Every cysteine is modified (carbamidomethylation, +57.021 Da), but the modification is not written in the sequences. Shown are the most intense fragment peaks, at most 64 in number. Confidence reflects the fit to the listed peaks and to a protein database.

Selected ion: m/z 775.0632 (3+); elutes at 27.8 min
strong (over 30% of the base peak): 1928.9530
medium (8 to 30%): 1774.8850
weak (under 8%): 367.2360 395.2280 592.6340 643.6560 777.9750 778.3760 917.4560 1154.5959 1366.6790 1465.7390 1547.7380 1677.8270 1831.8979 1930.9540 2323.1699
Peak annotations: {"y9+": 1154.5959, "y11+ +PD": 1366.6790, "y12+ +V": 1465.7390, "y14+ +PD": 1677.8270, "y15+ +P": 1774.8850, "y16+ +G": 1831.8979, "y17+ +P": 1928.9530, "b4+": 395.2280, "a4+": 367.2360, "p+": 2323.1699}
Top candidate: (pyro)-QLGLPGPPDVPDHAAYHPFRR (probable, 90%)
Modifications: cyclisation to pyroglutamate on the N-terminus
Precursor error: +0.9 ppm
Explained intensity: 94%
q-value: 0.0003

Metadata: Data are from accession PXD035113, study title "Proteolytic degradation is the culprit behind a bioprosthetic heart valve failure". The sample is from Homo sapiens. Proteolytic enzyme: trypsin. Analysis was carried out on maXis.